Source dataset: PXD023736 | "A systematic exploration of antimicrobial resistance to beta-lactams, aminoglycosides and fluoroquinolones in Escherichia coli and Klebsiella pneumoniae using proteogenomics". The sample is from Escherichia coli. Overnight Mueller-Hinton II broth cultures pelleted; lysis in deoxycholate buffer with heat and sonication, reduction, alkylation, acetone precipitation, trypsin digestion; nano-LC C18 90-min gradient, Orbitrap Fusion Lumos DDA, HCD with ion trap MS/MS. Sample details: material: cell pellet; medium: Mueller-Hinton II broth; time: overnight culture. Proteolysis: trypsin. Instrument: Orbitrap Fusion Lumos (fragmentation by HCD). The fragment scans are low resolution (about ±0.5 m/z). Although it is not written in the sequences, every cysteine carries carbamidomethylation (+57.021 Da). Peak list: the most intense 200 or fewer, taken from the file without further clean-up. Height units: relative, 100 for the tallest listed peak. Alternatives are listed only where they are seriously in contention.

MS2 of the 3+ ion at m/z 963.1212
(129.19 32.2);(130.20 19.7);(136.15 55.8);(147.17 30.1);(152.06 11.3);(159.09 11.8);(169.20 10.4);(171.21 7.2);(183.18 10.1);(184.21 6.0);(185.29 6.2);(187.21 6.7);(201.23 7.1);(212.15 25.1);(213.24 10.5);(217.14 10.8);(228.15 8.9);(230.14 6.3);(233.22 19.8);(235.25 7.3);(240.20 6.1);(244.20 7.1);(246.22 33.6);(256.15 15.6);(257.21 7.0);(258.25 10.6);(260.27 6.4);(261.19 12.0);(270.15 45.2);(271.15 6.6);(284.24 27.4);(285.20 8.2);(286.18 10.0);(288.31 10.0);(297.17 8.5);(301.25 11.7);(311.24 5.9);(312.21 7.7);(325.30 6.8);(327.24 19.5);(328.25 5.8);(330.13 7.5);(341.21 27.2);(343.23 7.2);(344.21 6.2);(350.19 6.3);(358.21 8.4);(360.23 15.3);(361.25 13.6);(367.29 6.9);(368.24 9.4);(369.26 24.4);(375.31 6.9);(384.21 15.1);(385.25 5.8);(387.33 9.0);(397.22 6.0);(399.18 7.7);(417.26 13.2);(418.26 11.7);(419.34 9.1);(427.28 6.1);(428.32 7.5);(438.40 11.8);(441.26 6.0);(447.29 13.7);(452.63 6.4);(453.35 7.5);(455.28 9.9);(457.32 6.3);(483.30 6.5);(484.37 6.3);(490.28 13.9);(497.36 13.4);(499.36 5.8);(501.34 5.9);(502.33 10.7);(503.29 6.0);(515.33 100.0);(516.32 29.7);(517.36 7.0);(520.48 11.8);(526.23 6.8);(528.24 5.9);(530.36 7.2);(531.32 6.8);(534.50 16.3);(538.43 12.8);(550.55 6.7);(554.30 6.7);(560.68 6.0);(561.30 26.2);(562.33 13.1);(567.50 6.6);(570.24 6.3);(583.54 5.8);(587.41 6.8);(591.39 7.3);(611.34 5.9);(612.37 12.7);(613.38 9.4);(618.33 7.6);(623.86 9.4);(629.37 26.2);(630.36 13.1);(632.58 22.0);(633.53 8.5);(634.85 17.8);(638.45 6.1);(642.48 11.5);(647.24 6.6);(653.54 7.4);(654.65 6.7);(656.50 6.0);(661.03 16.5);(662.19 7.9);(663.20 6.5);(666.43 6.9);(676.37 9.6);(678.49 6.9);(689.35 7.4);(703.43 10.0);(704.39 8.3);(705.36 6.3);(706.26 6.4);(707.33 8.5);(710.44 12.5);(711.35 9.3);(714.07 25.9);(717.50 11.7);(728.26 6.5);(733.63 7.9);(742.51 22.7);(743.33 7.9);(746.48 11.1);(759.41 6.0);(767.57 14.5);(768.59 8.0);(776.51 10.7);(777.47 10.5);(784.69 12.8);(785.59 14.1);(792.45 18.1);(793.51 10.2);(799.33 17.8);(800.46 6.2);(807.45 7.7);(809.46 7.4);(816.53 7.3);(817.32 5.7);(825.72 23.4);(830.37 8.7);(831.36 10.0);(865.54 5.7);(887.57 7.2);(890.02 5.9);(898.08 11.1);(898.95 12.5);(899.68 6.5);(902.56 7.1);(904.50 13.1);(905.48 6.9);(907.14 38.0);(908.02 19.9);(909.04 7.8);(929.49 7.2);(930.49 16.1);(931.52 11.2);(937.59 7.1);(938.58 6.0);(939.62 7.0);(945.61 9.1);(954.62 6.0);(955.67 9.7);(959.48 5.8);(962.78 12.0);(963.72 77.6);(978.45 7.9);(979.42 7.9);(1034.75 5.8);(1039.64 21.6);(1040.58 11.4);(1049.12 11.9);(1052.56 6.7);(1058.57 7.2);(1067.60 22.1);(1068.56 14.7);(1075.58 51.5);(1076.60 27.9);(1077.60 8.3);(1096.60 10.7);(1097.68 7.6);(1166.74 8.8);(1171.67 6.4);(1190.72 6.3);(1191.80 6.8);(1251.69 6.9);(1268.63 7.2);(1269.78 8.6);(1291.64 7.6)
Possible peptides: {"YPNDQVGRHPFDGITDPWYNPGDVK": "99%"}
Mods: none
Elemental formula: C131H183N35O40
Monoisotopic mass: 2886.3362 Da
Backbone bonds with an ion: 18 of 24
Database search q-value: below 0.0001
From protein: Hydrogenase-1 large chain (hyaB, P0ACD8)
Residues the ladder does not order: Y1-P2, V6-R8, P10-D12, T15-D16
Fragment annotation: 129.19 y1-18; 136.15 imm. Y; 147.17 y1; 159.09 imm. W; 233.22 a2; 246.22 y2; 261.19 b2; 343.23 y3-18; 358.21 b3-17; 361.25 y3; 375.31 b3; 418.26 y4; 490.28 b4; 497.36 y5-18; 515.33 y5; 516.32 y5 13C; 534.50 b9^2; 538.43 y9^2; 611.34 y6-18; 612.37 y6-17; 618.33 b5; 629.37 y6; 630.36 y6 13C; 714.07 b12^2; 742.51 b13^2; 792.45 y7; 793.51 y7 13C; 907.14 b16^2; 930.49 b8; 931.52 b8 13C; 955.67 b17^2; 978.45 y8; 1058.57 y9-17; 1067.60 b9; 1068.56 b9 13C; 1075.58 y9; 1076.60 y9 13C; 1291.64 y11